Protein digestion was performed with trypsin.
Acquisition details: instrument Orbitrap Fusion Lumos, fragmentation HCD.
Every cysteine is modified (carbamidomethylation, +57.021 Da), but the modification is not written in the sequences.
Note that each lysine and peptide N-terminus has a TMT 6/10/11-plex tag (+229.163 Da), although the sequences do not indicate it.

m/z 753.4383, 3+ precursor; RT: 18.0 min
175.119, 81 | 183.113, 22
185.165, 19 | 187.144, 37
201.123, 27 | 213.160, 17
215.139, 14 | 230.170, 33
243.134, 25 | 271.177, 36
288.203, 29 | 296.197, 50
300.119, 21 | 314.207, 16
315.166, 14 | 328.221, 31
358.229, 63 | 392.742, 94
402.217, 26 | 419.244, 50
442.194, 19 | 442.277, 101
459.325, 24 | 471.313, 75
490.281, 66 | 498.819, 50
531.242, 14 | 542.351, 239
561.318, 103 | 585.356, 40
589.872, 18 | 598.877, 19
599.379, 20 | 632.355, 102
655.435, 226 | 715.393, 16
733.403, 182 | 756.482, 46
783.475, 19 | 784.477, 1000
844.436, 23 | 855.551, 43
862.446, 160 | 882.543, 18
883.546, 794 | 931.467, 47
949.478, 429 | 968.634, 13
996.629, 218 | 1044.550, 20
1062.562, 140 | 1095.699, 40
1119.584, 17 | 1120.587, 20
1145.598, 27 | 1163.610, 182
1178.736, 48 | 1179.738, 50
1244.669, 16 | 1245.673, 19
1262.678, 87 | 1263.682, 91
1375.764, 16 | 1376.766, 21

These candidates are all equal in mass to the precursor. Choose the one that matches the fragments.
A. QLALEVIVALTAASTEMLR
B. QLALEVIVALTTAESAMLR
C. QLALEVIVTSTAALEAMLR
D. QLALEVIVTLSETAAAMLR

D, sequence QLALEVIVTLSETAAAMLR.

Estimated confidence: almost certain, 99%
Assignments:
m/z 175.119: y(1)
m/z 183.113: int. VT-H2O
m/z 185.165: int. VI-CO
m/z 187.144: int. TL-CO
m/z 201.123: int. VT
m/z 213.160: int. VI
m/z 215.139: int. TL
m/z 230.170: tag ion
m/z 243.134: int. LE
m/z 271.177: y(2)-NH3
m/z 288.203: y(2)
m/z 296.197: int. IVT-H2O
m/z 314.207: int. IVT
m/z 315.166: int. TAAA
m/z 358.229: b(1)
m/z 402.217: y(3)-NH3
m/z 419.244: y(3)
m/z 471.313: b(2)
m/z 490.281: y(4)
m/z 542.351: b(3)
m/z 561.318: y(5)
m/z 632.355: y(6)
m/z 655.435: b(4)
m/z 715.393: y(7)-H2O
m/z 733.403: y(7)
m/z 756.482: a(5)
m/z 784.477: b(5)
m/z 844.436: y(8)-H2O
m/z 855.551: a(6)
m/z 862.446: y(8)
m/z 883.546: b(6)
m/z 931.467: y(9)-H2O
m/z 949.478: y(9)
m/z 968.634: a(7)
m/z 996.629: b(7)
m/z 1044.550: y(10)-H2O
m/z 1062.562: y(10)
m/z 1095.699: b(8)
m/z 1145.598: y(11)-H2O
m/z 1163.610: y(11)
m/z 1178.736: b(9)-H2O
m/z 1179.738: b(9)-H2O isotope
m/z 1244.669: y(12)-H2O
m/z 1245.673: y(12)-H2O isotope
m/z 1262.678: y(12)
m/z 1263.682: y(12) isotope
m/z 1375.764: y(13)
m/z 1376.766: y(13) isotope